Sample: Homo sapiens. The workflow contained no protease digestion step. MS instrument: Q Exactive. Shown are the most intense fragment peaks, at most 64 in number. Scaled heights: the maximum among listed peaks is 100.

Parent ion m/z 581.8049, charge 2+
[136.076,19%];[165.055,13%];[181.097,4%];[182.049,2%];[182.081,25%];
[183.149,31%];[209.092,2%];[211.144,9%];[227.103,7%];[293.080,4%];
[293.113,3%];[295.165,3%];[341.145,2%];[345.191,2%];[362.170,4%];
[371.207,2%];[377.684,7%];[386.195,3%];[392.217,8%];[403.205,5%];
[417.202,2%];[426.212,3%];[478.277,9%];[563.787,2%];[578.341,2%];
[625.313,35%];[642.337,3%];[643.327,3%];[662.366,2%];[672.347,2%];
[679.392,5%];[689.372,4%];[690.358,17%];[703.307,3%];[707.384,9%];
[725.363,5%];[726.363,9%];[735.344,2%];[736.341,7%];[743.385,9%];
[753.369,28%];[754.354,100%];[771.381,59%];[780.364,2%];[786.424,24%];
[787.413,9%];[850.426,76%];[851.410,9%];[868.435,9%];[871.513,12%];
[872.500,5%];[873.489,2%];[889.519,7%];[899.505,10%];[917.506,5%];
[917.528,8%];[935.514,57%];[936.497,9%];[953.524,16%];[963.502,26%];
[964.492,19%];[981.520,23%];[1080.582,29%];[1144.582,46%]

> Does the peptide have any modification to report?
Yes, the peptide has oxidation on M5.

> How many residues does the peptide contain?
A total of 9 residues.

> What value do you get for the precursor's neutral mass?
From (m/z − 1.00728) × 2 we get 1161.595 Da.

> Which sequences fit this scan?
QPRLM(+15.99)EPIY (high)

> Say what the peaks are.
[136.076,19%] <Imm-Y>;[165.055,13%] <unknown>;[181.097,4%] <unknown>;[182.049,2%] <unknown>;[182.081,25%] <y1>;
[183.149,31%] <internal-PI-CO>;[209.092,2%] <b2-NH3>;[211.144,9%] <internal-PI>;[227.103,7%] <internal-EP>;[293.080,4%] <unknown>;
[293.113,3%] <unknown>;[295.165,3%] <y2>;[341.145,2%] <unknown>;[345.191,2%] <unknown>;[362.170,4%] <unknown>;
[371.207,2%] <unknown>;[377.684,7%] <b6-NH3^2>;[386.195,3%] <b6^2>;[392.217,8%] <y3>;[403.205,5%] <unknown>;
[417.202,2%] <unknown>;[426.212,3%] <b7-NH3^2>;[478.277,9%] <b4-NH3>;[563.787,2%] <unknown>;[578.341,2%] <b5-CH4SO>;
[625.313,35%] <b5-NH3>;[642.337,3%] <b5>;[643.327,3%] <internal-PRLM(+15.99)E>;[662.366,2%] <unknown>;[672.347,2%] <unknown>;
[679.392,5%] <unknown>;[689.372,4%] <unknown>;[690.358,17%] <unknown>;[703.307,3%] <unknown>;[707.384,9%] <b6-CH4SO>;
[725.363,5%] <unknown>;[726.363,9%] <unknown>;[735.344,2%] <unknown>;[736.341,7%] <unknown>;[743.385,9%] <a6>;
[753.369,28%] <b6-H2O>;[754.354,100%] <b6-NH3>;[771.381,59%] <b6>;[780.364,2%] <unknown>;[786.424,24%] <unknown>;
[787.413,9%] <unknown>;[850.426,76%] <b7-H2O>;[851.410,9%] <b7-NH3>;[868.435,9%] <b7>;[871.513,12%] <unknown>;
[872.500,5%] <unknown>;[873.489,2%] <y7-CH4SO>;[889.519,7%] <unknown>;[899.505,10%] <unknown>;[917.506,5%] <unknown>;
[917.528,8%] <unknown>;[935.514,57%] <unknown>;[936.497,9%] <unknown>;[953.524,16%] <a8>;[963.502,26%] <b8-H2O>;
[964.492,19%] <b8-NH3>;[981.520,23%] <b8>;[1080.582,29%] <unknown>;[1144.582,46%] <unknown>

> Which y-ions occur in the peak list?
y1, y2 and y3.